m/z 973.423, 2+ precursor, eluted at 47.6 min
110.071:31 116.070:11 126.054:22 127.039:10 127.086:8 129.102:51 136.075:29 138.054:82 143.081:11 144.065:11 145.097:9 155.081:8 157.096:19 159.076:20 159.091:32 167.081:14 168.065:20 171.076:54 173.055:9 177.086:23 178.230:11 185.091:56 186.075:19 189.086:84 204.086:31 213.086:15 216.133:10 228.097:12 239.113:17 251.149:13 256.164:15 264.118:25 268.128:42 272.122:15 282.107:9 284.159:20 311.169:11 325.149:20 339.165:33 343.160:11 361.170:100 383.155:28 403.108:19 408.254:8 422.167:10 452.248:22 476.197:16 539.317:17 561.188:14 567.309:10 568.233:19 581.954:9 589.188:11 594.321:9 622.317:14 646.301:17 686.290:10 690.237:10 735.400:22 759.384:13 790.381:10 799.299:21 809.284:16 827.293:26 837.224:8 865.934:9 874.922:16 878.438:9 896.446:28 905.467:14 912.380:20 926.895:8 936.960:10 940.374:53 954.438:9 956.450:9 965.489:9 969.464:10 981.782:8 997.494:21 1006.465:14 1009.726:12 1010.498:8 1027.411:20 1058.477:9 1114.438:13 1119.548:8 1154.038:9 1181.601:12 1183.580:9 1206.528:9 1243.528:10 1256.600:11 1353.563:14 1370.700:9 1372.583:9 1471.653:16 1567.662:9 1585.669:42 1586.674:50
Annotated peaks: 177.09: y2 +TG, 264.12: y3 +S, 361.17: y4 +P, 476.20: y5 +D, 1006.47: y10, 1119.55: y11 +L, 1256.60: y12 +H, 173.06: b2 +GD, 403.11: b4 +DD, 589.19: b5 +W, 690.24: b6 +T, 827.29: b7 +H, 940.37: b8 +L, 1027.41: b9 +S, 1114.44: b10 +S, 686.29: b12++ +KE, 1585.67: b14 +VD, 159.08: y2-H2O, 343.16: y4-H2O, 809.28: b7-H2O, 1353.56: b12-H2O, 1567.66: b14-H2O, 926.90: b17-H2O++, 561.19: a5, 799.30: a7, 912.38: a8, 110.07: imm H, 159.09: imm W, 1586.67: b14 M+1
Top hit: GDDDWTHLSSKEVDPSTG (99%)
Modified residues: none
Intensity explained: 34%
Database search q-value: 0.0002
Protein match: Sequestosome-1 (SQSTM1, Q13501)
Taxon: Homo sapiens
Residues the ladder does not order: G1-D2, K11-E12, T17-G18

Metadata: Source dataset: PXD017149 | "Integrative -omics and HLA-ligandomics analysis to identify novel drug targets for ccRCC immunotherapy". In terms of species, the sample is from Homo sapiens. The sample: material: tumor tissue; clinical group: clear cell renal cell carcinoma; extract: HLA class II peptides (Tü39 and L243 immunoprecipitation). The workflow contained no protease digestion step. Acquisition details: instrument LTQ Orbitrap, fragmentation HCD.